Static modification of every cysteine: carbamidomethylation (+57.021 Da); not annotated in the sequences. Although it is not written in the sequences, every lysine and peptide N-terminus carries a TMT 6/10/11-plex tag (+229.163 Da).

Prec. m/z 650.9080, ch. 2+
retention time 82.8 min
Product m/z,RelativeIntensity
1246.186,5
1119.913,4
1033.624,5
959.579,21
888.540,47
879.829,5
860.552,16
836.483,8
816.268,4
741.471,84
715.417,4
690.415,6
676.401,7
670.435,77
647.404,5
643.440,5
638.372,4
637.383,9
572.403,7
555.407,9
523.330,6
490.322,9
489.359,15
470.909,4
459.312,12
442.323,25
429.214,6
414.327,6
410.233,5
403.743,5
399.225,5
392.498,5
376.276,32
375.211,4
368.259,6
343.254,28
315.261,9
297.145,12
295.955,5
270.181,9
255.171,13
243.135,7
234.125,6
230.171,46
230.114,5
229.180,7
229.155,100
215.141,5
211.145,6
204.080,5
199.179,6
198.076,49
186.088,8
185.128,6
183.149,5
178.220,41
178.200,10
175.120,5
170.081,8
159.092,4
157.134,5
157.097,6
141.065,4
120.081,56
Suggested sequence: LVLDAFALPL (almost certain, 99%)
Modified residues: only the fixed ones | Matched intensity: 56% | Cleavages seen: 8 of 9 | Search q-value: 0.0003 | Species: Mus musculus
Assigned peaks:
120.081 F immonium
157.134 internal AL-CO
185.128 internal AL
211.145 y2-H2O
229.155 y2
230.171 intact tag
315.261 a1
343.254 b1
399.225 internal VLDA
414.327 a2
442.323 b2
555.407 b3
670.435 b4
741.471 b5
888.540 b6
959.579 b7

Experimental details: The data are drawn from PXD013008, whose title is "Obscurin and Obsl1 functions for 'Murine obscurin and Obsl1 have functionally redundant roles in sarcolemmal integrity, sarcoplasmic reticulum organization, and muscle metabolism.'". Sample species: Mus musculus. Experimental condition: run type: fraction series; material: soleus muscle. The digesting enzyme was trypsin. The peptide ions were fragmented by HCD; the mass spectrometer was LTQ Orbitrap Elite.